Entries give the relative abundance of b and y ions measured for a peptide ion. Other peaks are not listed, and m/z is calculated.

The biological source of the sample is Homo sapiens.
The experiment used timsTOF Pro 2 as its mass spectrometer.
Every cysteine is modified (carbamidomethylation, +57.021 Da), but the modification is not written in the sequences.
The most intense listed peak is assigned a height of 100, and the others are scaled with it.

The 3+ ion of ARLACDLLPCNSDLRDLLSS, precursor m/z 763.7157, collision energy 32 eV
{400.708, 18} [b7++]  {457.250, 100} [b8++]  {687.324, 68} [b6+]  {688.827, 98} [y12++]  {745.369, 81} [y13++]
{800.385, 75} [b14++]  {800.408, 53} [b7+]  {913.492, 62} [b8+]  {918.489, 60} [y8+]  {935.949, 84} [b16++]
{992.491, 72} [b17++]  {1049.033, 47} [b18++]  {1119.564, 54} [y10+]  {1170.576, 44} [b10+]  {1279.595, 15} [y11+]
{1376.647, 47} [y12+]

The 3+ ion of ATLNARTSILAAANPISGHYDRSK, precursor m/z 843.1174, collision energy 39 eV
{475.228, 62} [y8++]  {521.306, 46} [b10++]  {556.825, 47} [b11++]  {580.296, 43} [y10++]  {627.862, 55} [b13++]
{637.318, 54} [y11++]  {668.336, 40} [y5+]  {733.410, 34} [b15++]  {805.395, 28} [y6+]  {833.468, 100} [b17++]
{862.417, 35} [y7+]  {928.521, 42} [b9+]  {930.508, 33} [b19++]  {949.449, 37} [y8+]  {1041.605, 28} [b10+]
{1062.533, 24} [y9+]  {1112.642, 39} [b11+]  {1159.585, 35} [y10+]  {1368.759, 27} [b14+]  {1578.896, 19} [b16+]

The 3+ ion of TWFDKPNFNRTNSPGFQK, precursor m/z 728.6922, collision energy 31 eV
{288.134, 100} [b2+]  {435.203, 42} [b3+]  {550.230, 21} [b4+]  {678.325, 36} [b5+]  {804.881, 63} [b13++]
{817.924, 63} [y14++]  {948.971, 51} [y16++]

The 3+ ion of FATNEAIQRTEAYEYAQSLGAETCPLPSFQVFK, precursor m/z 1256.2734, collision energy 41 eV
{521.308, 40} [y4+]  {668.377, 19} [y5+]  {852.461, 36} [y7+]  {990.498, 41} [y18++]  {993.963, 70} [b17++]
{1031.527, 12} [b9+]  {1062.598, 100} [y9+]  {1136.551, 52} [y20++]  {1158.051, 70} [b21++]  {1222.629, 27} [y10+]
{1253.602, 65} [y22++]  {1261.617, 19} [b11+]  {1273.096, 72} [b23++]  {1323.677, 24} [y11+]  {1353.111, 31} [b24++]
{1452.719, 27} [y12+]  {1458.179, 51} [b26++]  {1624.760, 51} [b14+]

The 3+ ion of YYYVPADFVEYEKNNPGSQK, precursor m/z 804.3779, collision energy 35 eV
{327.134, 73} [b2+]  {419.225, 71} [y4+]  {490.197, 58} [b3+]  {516.278, 46} [y5+]  {589.266, 59} [b4+]
{744.363, 21} [y7+]  {757.356, 58} [b6+]  {872.458, 19} [y8+]  {911.934, 100} [y16++]  {961.468, 34} [y17++]
{1001.501, 18} [y9+]  {1043.000, 73} [y18++]  {1124.531, 49} [y19++]

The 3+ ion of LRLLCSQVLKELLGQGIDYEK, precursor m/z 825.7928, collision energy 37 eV
{436.245, 78} [b7++]  {439.219, 46} [y3+]  {485.779, 51} [b8++]  {542.321, 100} [b9++]  {554.246, 18} [y4+]
{606.368, 57} [b10++]  {656.391, 21} [b5+]  {670.890, 71} [b11++]  {696.872, 64} [y12++]  {724.351, 42} [y6+]
{727.432, 46} [b12++]  {743.423, 27} [b6+]  {753.414, 60} [y13++]  {783.974, 26} [b13++]  {812.484, 64} [b14++]
{852.410, 52} [y7+]  {871.482, 44} [b7+]  {876.514, 57} [b15++]  {909.431, 47} [y8+]  {970.550, 54} [b8+]
{990.509, 39} [y17++]  {1019.080, 48} [b18++]  {1022.515, 27} [y9+]  {1083.634, 42} [b9+]  {1135.599, 30} [y10+]
{1211.729, 31} [b10+]  {1264.642, 26} [y11+]

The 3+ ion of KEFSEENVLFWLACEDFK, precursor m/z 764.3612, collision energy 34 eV
{294.181, 65} [y2+]  {409.208, 46} [y3+]  {432.690, 86} [b7++]  {482.225, 100} [b8++]  {492.245, 51} [b4+]
{534.745, 94} [y8++]  {538.251, 66} [y4+]  {538.767, 91} [b9++]  {664.821, 69} [y10++]  {698.281, 55} [y5+]
{705.340, 65} [b11++]  {750.330, 89} [b6+]  {761.882, 55} [b12++]  {769.319, 94} [y6+]  {864.373, 97} [b7+]
{877.416, 39} [b14++]  {882.403, 39} [y7+]  {963.442, 74} [b8+]  {1068.482, 26} [y8+]  {1076.526, 14} [b9+]
{1215.550, 71} [y9+]  {1223.594, 75} [b10+]  {1328.634, 33} [y10+]  {1409.674, 31} [b11+]